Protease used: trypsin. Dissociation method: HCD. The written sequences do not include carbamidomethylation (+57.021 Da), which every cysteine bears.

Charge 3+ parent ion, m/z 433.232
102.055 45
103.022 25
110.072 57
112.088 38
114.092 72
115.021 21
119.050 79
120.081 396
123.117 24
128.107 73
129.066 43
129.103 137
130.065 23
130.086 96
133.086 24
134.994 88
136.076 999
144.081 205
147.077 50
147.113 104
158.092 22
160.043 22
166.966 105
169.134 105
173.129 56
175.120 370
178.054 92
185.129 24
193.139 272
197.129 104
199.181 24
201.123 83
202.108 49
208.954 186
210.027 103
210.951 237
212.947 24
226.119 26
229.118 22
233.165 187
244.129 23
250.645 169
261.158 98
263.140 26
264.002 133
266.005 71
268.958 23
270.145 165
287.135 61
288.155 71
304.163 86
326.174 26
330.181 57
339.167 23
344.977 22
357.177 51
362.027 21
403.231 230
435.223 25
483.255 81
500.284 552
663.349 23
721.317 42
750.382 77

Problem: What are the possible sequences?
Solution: SSLFISYPVER, 99%

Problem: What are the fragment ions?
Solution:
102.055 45 imm(E)
103.022 25 none
110.072 57 none
112.088 38 imm(R-NH3)
114.092 72 none
115.021 21 none
119.050 79 none
120.081 396 imm(F)
123.117 24 none
128.107 73 none
129.066 43 none
129.103 137 none
130.065 23 none
130.086 96 none
133.086 24 none
134.994 88 none
136.076 999 imm(Y)
144.081 205 none
147.077 50 a2
147.113 104 none
158.092 22 y1-NH3
160.043 22 none
166.966 105 none
169.134 105 int(PV-CO)
173.129 56 int(SL-CO)
175.120 370 y1
178.054 92 none
185.129 24 none
193.139 272 none
197.129 104 int(PV)
199.181 24 none
201.123 83 int(SL)
202.108 49 none
208.954 186 none
210.027 103 none
210.951 237 none
212.947 24 none
226.119 26 none
229.118 22 int(VE)
233.165 187 int(LF-CO)
244.129 23 none
250.645 169 y4(2+)
261.158 98 int(LF)
263.140 26 none
264.002 133 none
266.005 71 none
268.958 23 none
270.145 165 b3-H2O
287.135 61 y2-NH3
288.155 71 b3
304.163 86 y2
326.174 26 int(PVE)
330.181 57 none
339.167 23 none
344.977 22 none
357.177 51 none
362.027 21 none
403.231 230 y3
435.223 25 b4
483.255 81 y4-NH3
500.284 552 y4
663.349 23 y5
721.317 42 none
750.382 77 y6

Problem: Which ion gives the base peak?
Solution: m/z 136.076 represents imm(Y), namely the immonium ion of tyrosine.

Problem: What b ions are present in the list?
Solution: b3 and b4.

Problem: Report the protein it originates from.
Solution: Actin-related protein T3 (ACTRT3, Q9BYD9), residues 62 to 72.

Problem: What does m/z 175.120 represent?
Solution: m/z 175.120 corresponds to y1, i.e. the last residue (R), charge 1+.